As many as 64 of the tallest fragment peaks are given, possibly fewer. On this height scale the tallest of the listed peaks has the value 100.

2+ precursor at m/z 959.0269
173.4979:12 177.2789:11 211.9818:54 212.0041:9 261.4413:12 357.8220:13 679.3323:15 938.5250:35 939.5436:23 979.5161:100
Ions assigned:
ion	m/z
b8	938.5250
y8	979.5161
Proposed peptide: VIYLKSFSKMMFPGLR, probability 60%

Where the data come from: Sample organism: Bacillus subtilis subsp. subtilis str. 168. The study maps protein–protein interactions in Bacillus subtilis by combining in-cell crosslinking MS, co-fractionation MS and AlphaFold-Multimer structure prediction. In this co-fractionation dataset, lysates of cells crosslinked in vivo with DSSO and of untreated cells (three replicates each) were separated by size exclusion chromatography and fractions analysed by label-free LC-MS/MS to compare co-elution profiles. Sample conditions: strain: 168. The digestion used trypsin. Instrument used: Q Exactive.